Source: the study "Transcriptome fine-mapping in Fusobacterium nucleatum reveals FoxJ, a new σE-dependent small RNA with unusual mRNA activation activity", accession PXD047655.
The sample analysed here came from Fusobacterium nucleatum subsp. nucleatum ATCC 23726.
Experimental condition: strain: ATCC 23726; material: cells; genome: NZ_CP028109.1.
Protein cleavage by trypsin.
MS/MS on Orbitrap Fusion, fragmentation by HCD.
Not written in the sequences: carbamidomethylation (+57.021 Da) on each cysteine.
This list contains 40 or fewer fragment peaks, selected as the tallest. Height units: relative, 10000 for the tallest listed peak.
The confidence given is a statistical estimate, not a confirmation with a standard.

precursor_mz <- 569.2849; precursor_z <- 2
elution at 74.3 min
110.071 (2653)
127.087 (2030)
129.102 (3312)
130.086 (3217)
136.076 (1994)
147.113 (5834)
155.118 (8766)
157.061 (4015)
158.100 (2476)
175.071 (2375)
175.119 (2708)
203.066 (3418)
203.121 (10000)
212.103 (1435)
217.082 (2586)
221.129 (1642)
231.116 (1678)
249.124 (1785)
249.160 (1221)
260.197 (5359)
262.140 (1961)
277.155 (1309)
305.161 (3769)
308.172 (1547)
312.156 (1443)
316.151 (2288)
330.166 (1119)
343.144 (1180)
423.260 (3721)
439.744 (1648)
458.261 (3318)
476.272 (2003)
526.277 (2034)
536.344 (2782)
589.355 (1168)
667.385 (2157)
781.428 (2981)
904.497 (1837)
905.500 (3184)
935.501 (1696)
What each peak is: 129.102 [y1-H2O]; 130.086 [y1-NH3]; 136.076 [Y immonium]; 147.113 [y1]; 175.071 [a2]; 203.066 [b2]; 260.197 [y2]; 343.144 [internal-PNM]; 423.260 [y3]; 439.744 [y7^2]; 536.344 [y4]; 667.385 [y5]; 781.428 [y6]; 935.501 [y8]
Top hit: SDGPNMLYLK - 99%
PTMs: none
Molecular formula: C50H80N12O16S
Theoretical neutral mass: 1136.5536 Da
Error: +1.5 ppm
Matched intensity: 37%
Cleavages seen: 8 of 9
From protein: 2-dehydro-3-deoxyphosphooctonate aldolase (kdsA, Q8RE91)
Order not shown by the fragments: S1-D2